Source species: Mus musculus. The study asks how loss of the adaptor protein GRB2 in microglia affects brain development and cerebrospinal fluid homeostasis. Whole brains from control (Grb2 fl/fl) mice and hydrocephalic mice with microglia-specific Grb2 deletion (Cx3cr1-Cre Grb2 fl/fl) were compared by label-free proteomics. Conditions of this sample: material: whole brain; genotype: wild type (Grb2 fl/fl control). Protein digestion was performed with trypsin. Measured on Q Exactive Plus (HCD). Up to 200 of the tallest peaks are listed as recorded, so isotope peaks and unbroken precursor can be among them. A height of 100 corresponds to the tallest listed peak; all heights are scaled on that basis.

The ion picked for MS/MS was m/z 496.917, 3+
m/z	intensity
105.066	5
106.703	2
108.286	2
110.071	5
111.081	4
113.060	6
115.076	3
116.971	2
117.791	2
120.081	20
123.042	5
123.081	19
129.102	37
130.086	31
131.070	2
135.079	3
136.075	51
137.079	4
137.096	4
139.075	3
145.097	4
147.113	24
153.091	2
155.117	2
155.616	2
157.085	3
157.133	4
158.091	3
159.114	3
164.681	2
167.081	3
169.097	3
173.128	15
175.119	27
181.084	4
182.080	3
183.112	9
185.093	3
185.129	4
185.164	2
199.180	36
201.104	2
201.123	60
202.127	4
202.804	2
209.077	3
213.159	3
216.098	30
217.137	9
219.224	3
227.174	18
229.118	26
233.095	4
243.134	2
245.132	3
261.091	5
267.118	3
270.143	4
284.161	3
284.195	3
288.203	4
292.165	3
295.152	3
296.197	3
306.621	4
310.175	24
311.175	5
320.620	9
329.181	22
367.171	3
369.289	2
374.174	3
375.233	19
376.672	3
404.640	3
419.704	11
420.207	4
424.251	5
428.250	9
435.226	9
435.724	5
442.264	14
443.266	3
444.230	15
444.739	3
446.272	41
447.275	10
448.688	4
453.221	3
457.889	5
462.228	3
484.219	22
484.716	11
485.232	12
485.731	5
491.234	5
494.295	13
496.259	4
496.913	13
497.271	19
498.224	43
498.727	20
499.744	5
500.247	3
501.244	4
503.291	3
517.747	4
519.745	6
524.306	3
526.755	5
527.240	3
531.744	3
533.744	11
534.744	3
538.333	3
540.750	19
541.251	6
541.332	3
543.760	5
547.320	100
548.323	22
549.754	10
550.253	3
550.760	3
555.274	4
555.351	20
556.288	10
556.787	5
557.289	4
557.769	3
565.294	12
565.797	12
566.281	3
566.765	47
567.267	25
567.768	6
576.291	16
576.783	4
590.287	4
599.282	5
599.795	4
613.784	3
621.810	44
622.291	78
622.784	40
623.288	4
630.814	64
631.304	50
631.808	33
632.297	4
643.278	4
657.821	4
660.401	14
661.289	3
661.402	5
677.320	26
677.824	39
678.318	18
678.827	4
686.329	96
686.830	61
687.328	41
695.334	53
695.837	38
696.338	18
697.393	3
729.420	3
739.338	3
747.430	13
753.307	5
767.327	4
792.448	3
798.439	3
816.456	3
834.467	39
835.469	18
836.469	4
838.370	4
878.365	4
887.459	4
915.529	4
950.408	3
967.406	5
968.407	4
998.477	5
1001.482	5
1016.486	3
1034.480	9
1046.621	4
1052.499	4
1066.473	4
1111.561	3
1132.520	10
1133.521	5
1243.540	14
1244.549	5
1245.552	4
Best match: VEMLEIIEAIYK with a calcium ion in place of two protons (+37.947 Da) (unlocalised) (0.90)
Protein match: Visinin-like protein 1 (Vsnl1, P62761); Neutral mass: 1487.729 Da
Ions assigned: 129.102 [y1-H2O] | 130.086 [y1-NH3] | 136.075 [Y immonium] | 137.079 [Y immonium 13C] | 147.113 [y1] | 201.123 [a2] | 202.127 [a2 13C] | 229.118 [b2] | 292.165 [y2-H2O] | 310.175 [y2] | 374.174 [EML internal] | 435.226 [y7-H2O^2] | 435.724 [y7-H2O^2 13C] | 444.230 [y7^2] | 491.234 [precursor-NH3^3] | 494.295 [y4] | 496.913 [precursor^3] | 499.744 [y8-H2O^2] | 500.247 [y8-H2O^2 13C] | 556.288 [y9-H2O^2] | 556.787 [y9-H2O^2 13C] | 557.289 [y9-H2O^2 13C2] | 565.294 [y9^2] | 565.797 [y9^2 13C] | 621.810 [y10-H2O^2] | 630.814 [y10^2] | 643.278 [y5-H2O] | 661.289 [y5] | 686.329 [y11-H2O^2] | 686.830 [y11-H2O^2 13C] | 687.328 [y11-H2O^2 13C2] | 695.334 [y11^2] | 695.837 [y11^2 13C] | 696.338 [y11^2 13C2] | 887.459 [y7] | 998.477 [y8-H2O] | 1066.473 [b9] | 1111.561 [y9-H2O]